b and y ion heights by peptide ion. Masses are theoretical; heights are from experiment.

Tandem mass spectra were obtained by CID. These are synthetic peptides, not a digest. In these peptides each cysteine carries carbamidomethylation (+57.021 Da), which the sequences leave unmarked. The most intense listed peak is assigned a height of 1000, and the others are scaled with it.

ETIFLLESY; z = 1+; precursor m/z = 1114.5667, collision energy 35
> 344.182:64 b3
> 398.156:3 y3
> 491.250:63 b4
> 511.240:9 y4
> 604.334:161 b5
> 624.324:77 y5
> 717.418:353 b6
> 771.392:172 y6
> 846.461:574 b7
> 884.476:74 y7
> 933.493:1000 b8

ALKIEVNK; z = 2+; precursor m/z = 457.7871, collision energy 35
> 147.113:43 y1
> 185.128:87 b2
> 213.657:2 b4++
> 245.137:4 y4++
> 261.156:85 y2
> 278.179:2 b5++
> 313.223:63 b3
> 327.713:2 b6++
> 360.224:182 y3
> 365.727:868 y6++
> 384.734:4 b7++
> 422.269:236 y7++
> 426.307:199 b4
> 489.267:323 y4
> 555.350:141 b5
> 602.351:1000 y5
> 654.419:107 b6
> 730.446:538 y6
> 768.461:75 b7
> 843.530:8 y7

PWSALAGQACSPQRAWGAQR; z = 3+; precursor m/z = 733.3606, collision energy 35
> 216.122:1 y4++
> 284.139:72 b2
> 303.178:1 y2
> 309.161:1 y5++
> 371.171:27 b3
> 374.215:1 y3
> 422.730:6 y7++
> 431.236:6 y4
> 442.208:29 b4
> 535.286:25 y9++
> 555.293:51 b5
> 578.802:42 y10++
> 617.315:7 y5
> 626.330:80 b6
> 658.817:75 y11++
> 683.351:16 b7
> 688.353:15 y6
> 694.336:107 y12++
> 755.865:5 b14++
> 758.365:71 y13++
> 786.876:642 y14++
> 791.383:9 b15++
> 811.410:17 b8
> 822.395:604 y15++
> 844.454:2 y7
> 878.937:274 y16++
> 882.447:14 b9
> 884.423:8 b16++
> 912.934:2 b17++
> 914.455:186 y17++
> 948.452:3 b18++
> 957.971:1000 y18++
> 972.512:1 y8
> 1012.481:7 b19++
> 1042.477:27 b10
> 1051.011:111 y19++
> 1069.565:1 y9
> 1129.510:4 b11
> 1156.597:3 y10
> 1354.621:1 b13

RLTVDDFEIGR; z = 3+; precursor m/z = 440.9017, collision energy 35
> 173.116:33 y3++
> 175.119:130 y1
> 186.124:82 b3++
> 232.140:421 y2
> 237.637:90 y4++
> 270.192:37 b2
> 293.171:83 b5++
> 311.171:216 y5++
> 345.224:1000 y3
> 350.685:78 b6++
> 368.685:96 y6++
> 371.240:46 b3
> 424.219:803 b7++
> 426.198:276 y7++
> 470.309:299 b4
> 474.267:783 y4
> 475.733:53 y8++
> 488.740:878 b8++
> 526.256:82 y9++
> 545.282:496 b9++
> 582.798:125 y10++
> 585.336:160 b5
> 621.336:126 y5
> 700.362:400 b6
> 736.362:61 y6
> 847.431:102 b7
> 851.389:19 y7
> 976.473:60 b8

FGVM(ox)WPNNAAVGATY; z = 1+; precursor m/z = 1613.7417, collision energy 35
> 451.201:3 b4
> 510.256:5 y5
> 581.293:9 y6
> 637.280:93 b5
> 652.330:15 y7
> 734.333:31 b6
> 766.373:22 y8
> 848.376:78 b7
> 880.416:12 y9
> 962.419:112 b8
> 977.469:975 y10
> 1033.456:222 b9
> 1104.493:321 b10
> 1163.548:432 y11
> 1203.562:1000 b11
> 1260.583:132 b12
> 1310.583:132 y12
> 1331.620:473 b13
> 1409.652:29 y13
> 1432.668:420 b14
> 1466.673:19 y14

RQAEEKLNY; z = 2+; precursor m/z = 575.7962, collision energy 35
> 182.081:35 y1
> 243.127:2 b4++
> 269.155:3 y4++
> 285.167:46 b2
> 296.124:195 y2
> 356.204:94 b3
> 371.696:49 b6++
> 398.198:10 y6++
> 409.208:54 y3
> 428.238:289 b7++
> 485.247:1000 b4
> 485.259:1000 b8++
> 497.746:4 y8++
> 537.303:90 y4
> 614.289:543 b5
> 666.346:105 y5
> 742.384:587 b6
> 795.388:11 y6
> 855.468:644 b7
> 866.425:18 y7
> 969.511:6 b8
> 994.484:16 y8

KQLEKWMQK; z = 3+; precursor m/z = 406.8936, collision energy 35
> 129.084:454 b2++
> 138.089:1 y2++
> 147.113:189 y1
> 203.610:4 y3++
> 250.147:7 b4++
> 257.161:75 b2
> 275.171:93 y2
> 296.649:474 y4++
> 314.195:15 b5++
> 360.697:408 y5++
> 370.245:75 b3
> 406.212:57 y3
> 407.235:30 b6++
> 425.218:29 y6++
> 472.755:84 b7++
> 481.760:652 y7++
> 499.287:142 b4
> 545.789:1000 y8++
> 592.291:599 y4
> 627.382:180 b5
> 720.386:58 y5
> 813.462:8 b6
> 849.429:27 y6
> 944.502:18 b7
> 962.513:15 y7

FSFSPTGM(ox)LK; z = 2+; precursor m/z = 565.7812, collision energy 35
> 235.108:217 b2
> 260.197:26 y2
> 331.681:152 y6++
> 375.197:4 y7++
> 382.176:49 b3
> 407.232:15 y3
> 448.731:360 y8++
> 464.254:35 y4
> 469.208:332 b4
> 492.247:30 y9++
> 565.301:1 y5
> 566.261:1 b5
> 662.354:1000 y6
> 667.309:26 b6
> 724.330:3 b7
> 749.386:583 y7
> 871.365:21 b8
> 896.455:591 y8
> 983.487:88 y9
> 984.450:91 b9

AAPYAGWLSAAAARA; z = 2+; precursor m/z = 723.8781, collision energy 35
> 240.134:2 b3
> 246.156:13 y2
> 317.193:26 y3
> 388.230:52 y4
> 403.198:13 b4
> 459.267:57 y5
> 474.235:40 b5
> 487.264:9 y10++
> 530.305:52 y6
> 531.256:41 b6
> 604.315:5 y12++
> 617.337:124 y7
> 652.841:1000 y13++
> 679.354:330 b14++
> 688.359:35 y14++
> 717.336:5 b7
> 730.421:76 y8
> 830.420:91 b8
> 916.500:47 y9
> 917.452:57 b9
> 973.521:125 y10
> 988.489:31 b10
> 1044.558:43 y11
> 1059.526:48 b11
> 1130.563:32 b12
> 1201.600:24 b13
> 1207.622:6 y12
> 1304.675:9 y13
> 1357.701:1 b14
> 1375.712:1 y14

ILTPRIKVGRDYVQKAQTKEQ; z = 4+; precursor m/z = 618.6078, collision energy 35
> 227.175:78 b2
> 276.119:34 y2
> 278.156:6 y7+++
> 291.192:2 b5++
> 307.880:20 b8+++
> 317.164:10 y5++
> 328.223:34 b3
> 352.682:48 y6++
> 353.865:3 y9+++
> 378.921:4 b10+++
> 404.214:79 y3
> 408.219:33 y10+++
> 416.730:68 y7++
> 417.263:12 b11+++
> 425.276:5 b4
> 446.561:2 y11+++
> 471.617:47 b12+++
> 480.759:25 y8++
> 498.595:35 y12+++
> 504.640:15 b13+++
> 505.262:267 y4
> 517.602:7 y13+++
> 530.293:11 y9++
> 547.326:48 b14+++
> 550.625:22 y14+++
> 567.877:102 b10++
> 581.377:56 b5
> 590.025:272 b15+++
> 593.323:55 y15+++
> 611.825:53 y10++
> 613.704:20 b16+++
> 625.391:110 b11++
> 633.320:184 y5
> 656.390:103 b17+++
> 669.338:79 y11++
> 683.052:16 y17+++
> 694.461:152 b6
> 704.357:540 y6
> 715.403:399 y18+++
> 732.771:587 b19+++
> 747.389:42 y12++
> 756.456:332 b13++
> 775.785:782 b20+++
> 775.900:782 y13++
> 786.780:620 y20+++
> 820.486:1000 b14++
> 822.556:42 b7
> 825.434:40 y14++
> 832.452:123 y7
> 884.533:682 b15++
> 889.481:13 y15++
> 920.052:38 b16++
> 921.624:27 b8
> 946.023:14 y16++
> 960.511:15 y8
> 978.646:9 b9
> 984.081:41 b17++
> 1024.074:3 y17++
> 1059.579:3 y9
> 1072.600:3 y18++
> 1098.652:6 b19++
> 1163.174:1 b20++
> 1222.643:12 y10
> 1249.774:3 b11
> 1337.670:2 y11

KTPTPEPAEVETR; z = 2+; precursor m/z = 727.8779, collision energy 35
> 230.150:36 b2
> 276.167:197 y2
> 327.203:17 b3
> 376.203:1 b7++
> 401.209:104 y7++
> 405.209:25 y3
> 428.250:33 b4
> 465.730:10 y8++
> 476.243:6 b9++
> 504.278:128 y4
> 514.256:893 y9++
> 525.303:7 b5
> 564.780:153 y10++
> 590.298:5 b11++
> 613.307:811 y11++
> 633.320:33 y5
> 654.346:258 b6
> 663.830:934 y12++
> 704.357:42 y6
> 751.398:7 b7
> 801.410:687 y7
> 822.436:3 b8
> 930.453:47 y8
> 951.478:92 b9
> 1027.505:1000 y9
> 1050.547:9 b10
> 1128.553:90 y10
> 1179.589:269 b11
> 1225.606:736 y11
> 1280.637:21 b12
> 1326.654:70 y12

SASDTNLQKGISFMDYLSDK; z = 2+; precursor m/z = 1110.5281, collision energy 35
> 349.172:214 y3
> 361.135:23 b4
> 462.183:233 b5
> 462.256:233 y4
> 558.288:97 b11++
> 576.226:106 b6
> 609.789:80 y10++
> 625.319:1000 y5
> 638.300:49 y11++
> 675.338:53 b13++
> 689.310:288 b7
> 702.347:43 y12++
> 740.346:346 y6
> 766.377:61 y13++
> 798.372:55 b15++
> 817.369:191 b8
> 871.387:332 y7
> 945.464:102 b9
> 979.962:138 b18++
> 1002.485:210 b10
> 1018.455:271 y8
> 1037.475:187 b19++
> 1067.012:139 y19++
> 1105.487:60 y9
> 1115.569:89 b11
> 1202.601:108 b12
> 1218.571:132 y10
> 1275.593:949 y11
> 1349.670:57 b13
> 1403.688:476 y12
> 1480.710:92 b14
> 1531.746:127 y13
> 1595.737:355 b15
> 1644.830:66 y14
> 1758.800:28 b16
> 1758.873:28 y15
> 1871.884:40 b17
> 1958.916:20 b18